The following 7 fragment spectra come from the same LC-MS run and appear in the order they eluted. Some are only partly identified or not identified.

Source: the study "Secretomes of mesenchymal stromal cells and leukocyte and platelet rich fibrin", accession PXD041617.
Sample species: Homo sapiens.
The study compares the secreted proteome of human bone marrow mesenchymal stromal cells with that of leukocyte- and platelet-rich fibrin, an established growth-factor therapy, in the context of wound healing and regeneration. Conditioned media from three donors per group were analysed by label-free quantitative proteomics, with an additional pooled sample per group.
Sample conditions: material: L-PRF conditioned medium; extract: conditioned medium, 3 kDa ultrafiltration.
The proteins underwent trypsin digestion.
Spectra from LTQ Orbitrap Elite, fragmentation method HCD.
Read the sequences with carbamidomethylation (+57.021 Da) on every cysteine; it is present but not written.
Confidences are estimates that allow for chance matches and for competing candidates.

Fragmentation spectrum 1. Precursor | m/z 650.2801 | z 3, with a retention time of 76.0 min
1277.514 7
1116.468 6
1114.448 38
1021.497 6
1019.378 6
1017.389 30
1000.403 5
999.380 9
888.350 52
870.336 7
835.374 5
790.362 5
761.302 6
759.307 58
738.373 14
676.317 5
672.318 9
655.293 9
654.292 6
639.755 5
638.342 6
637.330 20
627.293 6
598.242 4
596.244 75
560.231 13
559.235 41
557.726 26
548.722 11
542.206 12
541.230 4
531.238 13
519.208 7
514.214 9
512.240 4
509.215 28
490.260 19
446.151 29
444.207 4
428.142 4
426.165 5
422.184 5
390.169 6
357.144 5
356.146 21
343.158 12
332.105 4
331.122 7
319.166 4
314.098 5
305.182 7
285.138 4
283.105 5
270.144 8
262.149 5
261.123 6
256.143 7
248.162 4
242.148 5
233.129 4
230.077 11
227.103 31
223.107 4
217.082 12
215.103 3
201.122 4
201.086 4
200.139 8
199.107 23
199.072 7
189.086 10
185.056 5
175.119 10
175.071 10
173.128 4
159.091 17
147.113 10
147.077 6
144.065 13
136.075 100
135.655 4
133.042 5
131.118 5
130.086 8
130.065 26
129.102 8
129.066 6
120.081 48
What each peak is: 175.12: y1 +R, 262.15: y2 +S, 422.18: y3 +C, 509.22: y4 +S, 596.24: y5 +S, 759.31: y6 +Y, 888.35: y7 +E, 1017.39: y8 +E, 1114.45: y9 +P, 557.73: y9^2+, 1277.51: y10 +Y, 217.08: b2 +N[+0.9840]T, 332.11: b3 +D, 446.15: b4 +N, 559.24: b5 +I, 672.32: b6 +I, 835.37: b7 +Y, 870.34: y7-H2O, 999.38: y8-H2O, 548.72: y9-H2O^2+, 199.07: b2-H2O, 314.10: b3-H2O, 428.14: b4-H2O, 541.23: b5-H2O, 542.21: b5-NH3, 655.29: b6-NH3, 189.09: a2, 531.24: a5, 147.08: int(SS-CO), 175.07: int(SS), 199.11: int(PE-CO), 227.10: int(PE), 230.08: int(DN), 233.13: int(YP-CO), 261.12: int(YP), 331.12: int(TDN), 343.16: int(DNI), 356.15: int(PEE), 444.21: int(TDNI), 519.21: int(YPEE), 133.04: immonium C(cam), 136.08: immonium Y
Ranking:
- N[+0.9840]TDNIIYPEEYSSCSR, 95%
Molecular formula: C81H121N21O33S
Explained intensity: 67%
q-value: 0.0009
Measured neutral mass: 1947.818 Da

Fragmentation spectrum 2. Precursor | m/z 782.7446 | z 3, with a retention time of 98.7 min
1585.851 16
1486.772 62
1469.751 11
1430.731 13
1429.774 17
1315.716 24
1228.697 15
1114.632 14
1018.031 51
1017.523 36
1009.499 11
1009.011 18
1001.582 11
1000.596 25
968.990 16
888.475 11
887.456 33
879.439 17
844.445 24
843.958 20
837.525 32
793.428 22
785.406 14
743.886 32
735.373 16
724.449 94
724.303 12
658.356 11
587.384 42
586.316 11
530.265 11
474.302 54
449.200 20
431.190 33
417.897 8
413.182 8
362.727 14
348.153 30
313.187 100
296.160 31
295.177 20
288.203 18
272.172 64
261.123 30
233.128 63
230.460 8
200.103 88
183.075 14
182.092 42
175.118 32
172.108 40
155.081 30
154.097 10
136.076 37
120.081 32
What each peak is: 175.12: y1 +R, 288.20: y2 +L, 474.30: y4 +SV, 587.38: y5 +L, 724.45: y6 +H, 362.73: y6^2+, 837.53: y7 +L, 1000.60: y8 +Y, 1114.63: y9 +N, 1228.70: y10 +N, 1315.72: y11 +S, 658.36: y11^2+, 1429.77: y12 +N, 1486.77: y13 +G, 743.89: y13^2+, 1585.85: y14 +V, 793.43: y14^2+, 843.96: y15^2+ +T, 887.46: y16^2+ +S, 968.99: y17^2+ +Y, 1017.52: y18^2+ +P, 200.10: b2 +QA, 313.19: b3 +L, 1469.75: y13-NH3, 735.37: y13-NH3^2+, 1009.01: y18-NH3^2+, 182.09: b2-H2O, 183.08: b2-NH3, 295.18: b3-H2O, 296.16: b3-NH3, 172.11: a2, 233.13: int(PY-CO), 261.12: int(PY), 348.15: int(PYS), 449.20: int(PYST), 136.08: immonium Y, 1018.03: y18^2+ 13C
Ranking:
- QALPYSTVGNSNNYLHLSVLR, 99%
Molecular formula: C104H164N30O32
Explained intensity: 79%
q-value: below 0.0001
Measured neutral mass: 2345.212 Da

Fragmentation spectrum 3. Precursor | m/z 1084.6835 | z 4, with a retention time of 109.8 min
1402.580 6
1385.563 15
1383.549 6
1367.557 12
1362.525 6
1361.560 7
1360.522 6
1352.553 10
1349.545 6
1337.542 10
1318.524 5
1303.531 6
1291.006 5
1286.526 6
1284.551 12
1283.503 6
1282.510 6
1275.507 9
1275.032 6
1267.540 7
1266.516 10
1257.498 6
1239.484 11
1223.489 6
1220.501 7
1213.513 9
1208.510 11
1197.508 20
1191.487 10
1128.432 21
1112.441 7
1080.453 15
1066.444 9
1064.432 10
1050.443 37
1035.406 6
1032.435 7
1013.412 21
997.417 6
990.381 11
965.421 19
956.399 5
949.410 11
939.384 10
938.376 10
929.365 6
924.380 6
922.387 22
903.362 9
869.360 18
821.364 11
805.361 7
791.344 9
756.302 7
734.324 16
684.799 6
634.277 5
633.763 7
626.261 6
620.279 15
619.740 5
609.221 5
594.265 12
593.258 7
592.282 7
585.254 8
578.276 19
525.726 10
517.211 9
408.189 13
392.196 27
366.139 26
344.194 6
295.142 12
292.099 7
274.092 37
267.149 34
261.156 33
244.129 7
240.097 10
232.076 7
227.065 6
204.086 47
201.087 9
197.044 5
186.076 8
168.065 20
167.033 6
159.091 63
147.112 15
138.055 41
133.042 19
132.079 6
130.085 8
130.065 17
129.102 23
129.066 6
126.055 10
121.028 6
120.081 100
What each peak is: 147.11: y1 +K, 261.16: y2 +N, 408.19: y3 +M[+15.9949], 626.26: y4 +W[+31.9898], 869.36: y6 +GW, 956.40: y7 +S, 1013.41: y8 +G, 1128.43: y9 +D, 1385.56: y11 +EQ, 1239.48: y31^3+, 295.14: b2 +FF, 620.28: b5 +TSH, 734.32: b6 +N, 791.34: b7 +G, 922.39: b8 +M, 1050.44: b9 +Q, 525.73: b9^2+, 1197.51: b10 +F, 1284.55: b11 +S, 1275.03: b21^2+, 1303.53: b22^2+ +G, 129.10: y1-H2O, 130.09: y1-NH3, 244.13: y2-NH3, 344.19: y3-CH4SO, 805.36: y6-CH4SO, 938.38: y7-H2O, 939.38: y7-NH3, 949.41: y8-CH4SO, 619.74: y10-H2O^2+, 1032.44: b9-H2O, 517.21: b9-NH3^2+, 1266.52: b11-H2O, 1267.54: b11-NH3, 633.76: b11-H2O^2+, 1367.56: b12-H2O, 684.80: b12-NH3^2+, 267.15: a2, 592.28: a5, 201.09: int(AE), 232.08: int(CA), 120.08: immonium F, 133.04: immonium C(cam), 159.09: immonium W
Ranking:
- FFTSHNGMQFSTWDNDNDKFEGNCAEQDGSGWW[+31.9898]M[+15.9949]NK, 45%
- FFTSHNGMQFSTWDNDNDKFEGNCAEQDGSGW[+31.9898]WM[+15.9949]NK, 25%
- FFTSHNGMQFSTWDNDNDKFEGNCAEQDGSGW[+31.9898]W[+15.9949]MNK, 20%
The peaks do not settle the modification site.
Measured neutral mass: 4334.705 Da

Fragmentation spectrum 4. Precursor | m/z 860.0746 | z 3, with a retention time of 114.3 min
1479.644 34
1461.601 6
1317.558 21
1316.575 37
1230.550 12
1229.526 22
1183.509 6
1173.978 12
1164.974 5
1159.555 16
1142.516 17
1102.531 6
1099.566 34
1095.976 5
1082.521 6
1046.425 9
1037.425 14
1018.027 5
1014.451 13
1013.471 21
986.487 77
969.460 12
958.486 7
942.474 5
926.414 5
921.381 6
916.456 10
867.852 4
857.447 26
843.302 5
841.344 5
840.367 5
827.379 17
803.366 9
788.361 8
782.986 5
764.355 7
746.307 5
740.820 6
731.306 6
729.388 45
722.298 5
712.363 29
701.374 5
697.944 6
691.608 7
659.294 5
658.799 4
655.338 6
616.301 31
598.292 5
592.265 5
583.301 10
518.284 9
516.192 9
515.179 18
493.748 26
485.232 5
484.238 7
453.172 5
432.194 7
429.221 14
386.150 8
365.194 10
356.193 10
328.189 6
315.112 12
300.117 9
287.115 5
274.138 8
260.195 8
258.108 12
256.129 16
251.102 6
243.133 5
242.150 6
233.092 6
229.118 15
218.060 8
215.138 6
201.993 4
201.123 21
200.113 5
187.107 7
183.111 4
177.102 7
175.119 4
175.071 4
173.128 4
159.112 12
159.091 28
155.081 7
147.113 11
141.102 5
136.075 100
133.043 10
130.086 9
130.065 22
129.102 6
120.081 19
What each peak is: 147.11: y1 +K, 260.20: y2 +L, 518.28: y4 +EE, 655.34: y5 +H, 712.36: y6 +G, 827.38: y7 +D, 1013.47: y8 +W, 1142.52: y9 +E, 1229.53: y10 +S, 1316.58: y11 +S, 658.80: y11^2+, 1479.64: y12 +Y, 200.11: b1 +[+43.0058]-R, 616.30: b5, 729.39: b6 +L, 365.19: b6^2+, 857.45: b7 +Q, 429.22: b7^2+, 986.49: b8 +E, 493.75: b8^2+, 1099.57: b9 +I, 129.10: y1-H2O, 130.09: y1-NH3, 1461.60: y12-H2O, 731.31: y12-H2O^2+, 788.36: y13-NH3^2+, 598.29: b5-H2O, 356.19: b6-H2O^2+, 969.46: b8-NH3, 485.23: b8-NH3^2+, 159.11: int(VS-CO), 175.07: int(SS), 187.11: int(VS), 215.14: int(TL), 233.09: int(YS-H2O), 242.15: int(LQ), 243.13: int(EI), 251.10: int(YS), 258.11: int(QE), 453.17: int(GHEE), 136.08: immonium Y, 159.09: immonium W
Ranking:
- [+43.0058]-RVSETLQEIYSSEWDGHEELK, 85%
Molecular formula: C111H168N30O41
Explained intensity: 60%
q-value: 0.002
Measured neutral mass: 2577.202 Da

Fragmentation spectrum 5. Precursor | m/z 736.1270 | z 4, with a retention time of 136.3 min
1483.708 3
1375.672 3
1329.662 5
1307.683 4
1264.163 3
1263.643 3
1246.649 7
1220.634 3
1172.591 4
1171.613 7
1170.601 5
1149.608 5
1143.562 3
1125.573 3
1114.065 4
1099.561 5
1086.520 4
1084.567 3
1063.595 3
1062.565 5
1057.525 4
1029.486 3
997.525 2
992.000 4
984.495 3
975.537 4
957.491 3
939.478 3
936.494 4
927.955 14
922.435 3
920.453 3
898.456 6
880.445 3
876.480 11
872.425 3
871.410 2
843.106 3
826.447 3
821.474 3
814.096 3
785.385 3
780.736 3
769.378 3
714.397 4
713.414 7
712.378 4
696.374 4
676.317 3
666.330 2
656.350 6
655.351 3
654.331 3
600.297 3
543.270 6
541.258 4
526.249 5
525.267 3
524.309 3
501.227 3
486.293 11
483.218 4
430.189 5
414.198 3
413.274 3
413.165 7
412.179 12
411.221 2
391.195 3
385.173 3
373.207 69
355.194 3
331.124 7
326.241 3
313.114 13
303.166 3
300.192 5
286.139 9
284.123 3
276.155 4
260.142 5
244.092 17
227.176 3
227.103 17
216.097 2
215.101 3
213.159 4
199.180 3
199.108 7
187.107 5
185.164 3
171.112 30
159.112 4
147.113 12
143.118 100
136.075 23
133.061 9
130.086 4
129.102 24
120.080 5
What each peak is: 147.11: y1 +K, 276.16: y2 +E, 373.21: y3 +P, 187.11: y3^2+, 486.29: y4 +L, 300.19: y5^2+ +L, 713.41: y6 +N, 876.48: y7 +Y, 975.54: y8 +V, 1062.57: y9 +S, 1149.61: y10 +S, 1220.63: y11 +A, 1307.68: y12 +S, 1171.61: y21^2+, 171.11: b2 +AV, 286.14: b3 +D, 414.20: b4 +Q, 501.23: b5 +S, 600.30: b6 +V, 957.49: b9 +LLM, 129.10: y1-H2O, 130.09: y1-NH3, 355.19: y3-H2O, 871.41: y16-H2O^2+, 984.50: y18-NH3^2+, 483.22: b5-H2O, 939.48: b9-H2O, 143.12: a2, 185.16: int(VL-CO), 199.11: int(PE-CO), 199.18: int(LL-CO), 213.16: int(VL), 215.10: int(VD), 216.10: int(QS), 227.10: int(PE), 227.18: int(LL), 244.09: int(DQ), 260.14: int(MK), 313.11: int(DQS-H2O), 326.24: int(VLL), 331.12: int(DQS), 391.20: int(YNL), 413.27: int(SVLL), 430.19: int(VDQS), 136.08: immonium Y
Ranking:
- AVDQSVLLMKPDAELSASSVYNLLPEK and an aluminium ion in place of three protons (+23.958 Da), position not fixed by the fragments, 90%
Measured neutral mass: 2940.479 Da

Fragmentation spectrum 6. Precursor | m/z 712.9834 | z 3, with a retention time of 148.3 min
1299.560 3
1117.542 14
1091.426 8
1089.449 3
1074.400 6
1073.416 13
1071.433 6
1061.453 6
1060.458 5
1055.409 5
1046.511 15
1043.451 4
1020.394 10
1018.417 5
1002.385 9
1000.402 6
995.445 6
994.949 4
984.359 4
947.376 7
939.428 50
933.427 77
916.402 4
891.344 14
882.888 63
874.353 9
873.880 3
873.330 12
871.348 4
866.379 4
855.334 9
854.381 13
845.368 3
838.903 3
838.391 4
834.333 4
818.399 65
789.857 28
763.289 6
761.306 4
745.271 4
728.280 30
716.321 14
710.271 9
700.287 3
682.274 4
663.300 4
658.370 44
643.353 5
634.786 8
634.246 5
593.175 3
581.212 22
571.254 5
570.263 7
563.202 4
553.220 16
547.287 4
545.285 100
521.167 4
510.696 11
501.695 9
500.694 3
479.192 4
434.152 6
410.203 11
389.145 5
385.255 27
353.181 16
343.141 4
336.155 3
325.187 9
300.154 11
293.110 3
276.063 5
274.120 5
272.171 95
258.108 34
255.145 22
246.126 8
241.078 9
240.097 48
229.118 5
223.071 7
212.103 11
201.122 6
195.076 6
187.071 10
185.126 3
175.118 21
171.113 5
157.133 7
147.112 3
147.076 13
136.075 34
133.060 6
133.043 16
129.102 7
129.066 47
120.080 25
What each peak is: 175.12: y1 +R, 272.17: y2 +P, 385.26: y3 +I, 545.29: y4 +C, 658.37: y5 +L, 818.40: y6 +C, 933.43: y7 +D, 1046.51: y8 +L, 1117.54: y9 +A, 258.11: b2 +EQ, 581.21: b5 +LGE[+23.9581], 728.28: b6 +F, 891.34: b7 +Y, 1020.39: b8 +E, 1091.43: b9 +A, 255.15: y2-NH3, 916.40: y7-NH3, 995.45: y16-H2O^2+, 240.10: b2-H2O, 241.08: b2-NH3, 353.18: b3-H2O, 410.20: b4-H2O, 563.20: b5-H2O, 710.27: b6-H2O, 873.33: b7-H2O, 1002.39: b8-H2O, 1073.42: b9-H2O, 1074.40: b9-NH3, 553.22: a5, 700.29: a6, 157.13: int(AL-CO), 171.11: int(LG), 185.13: int(AL), 201.12: int(LD-CO), 229.12: int(LD), 246.13: int(CL-CO), 274.12: int(CL), 276.06: int(DC), 293.11: int(YE), 300.15: int(ALD), 389.15: int(LDC), 434.15: int(CLC), 120.08: immonium F, 133.04: immonium C(cam), 136.08: immonium Y
Ranking:
- EQLGEFYEALDCLCIPR, carrying an aluminium ion in place of three protons (+23.958 Da) at an undetermined site, 90%
Measured neutral mass: 2135.928 Da

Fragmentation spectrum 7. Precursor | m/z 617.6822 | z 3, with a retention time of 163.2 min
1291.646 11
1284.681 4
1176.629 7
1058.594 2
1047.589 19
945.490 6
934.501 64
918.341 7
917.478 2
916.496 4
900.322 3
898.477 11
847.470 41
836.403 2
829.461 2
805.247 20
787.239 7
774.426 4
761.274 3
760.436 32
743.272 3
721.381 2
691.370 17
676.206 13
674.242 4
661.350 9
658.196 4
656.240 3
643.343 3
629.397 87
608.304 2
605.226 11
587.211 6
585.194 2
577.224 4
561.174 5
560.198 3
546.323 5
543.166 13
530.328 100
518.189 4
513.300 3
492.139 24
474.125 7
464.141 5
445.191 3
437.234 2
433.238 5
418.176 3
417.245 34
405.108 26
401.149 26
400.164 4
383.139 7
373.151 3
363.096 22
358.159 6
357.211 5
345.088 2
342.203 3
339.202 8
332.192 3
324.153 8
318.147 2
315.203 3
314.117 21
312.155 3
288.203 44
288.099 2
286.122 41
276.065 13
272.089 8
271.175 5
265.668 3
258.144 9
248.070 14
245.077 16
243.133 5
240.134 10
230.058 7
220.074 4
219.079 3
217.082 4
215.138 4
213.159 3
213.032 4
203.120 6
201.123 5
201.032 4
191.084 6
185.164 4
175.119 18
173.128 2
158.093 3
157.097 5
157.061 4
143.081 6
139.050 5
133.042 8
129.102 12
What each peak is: 332.19: y3 +GQK, 433.24: y4 +T, 546.32: y5 +L, 661.35: y6 +D, 774.43: y7 +L, 945.49: y9 +GN, 1058.59: y10 +L, 1284.68: y12 +PE, 691.37: y13^2+ +P, 157.10: b1 +[+43.0058]-L, 258.14: b2 +T, 357.21: b3 +V, 643.34: y6-H2O, 240.13: b2-H2O, 339.20: b3-H2O, 129.10: a1
Ranking:
- [+43.0058]-LTVLPPELGNLDLTGQK, 40%
Measured neutral mass: 1850.025 Da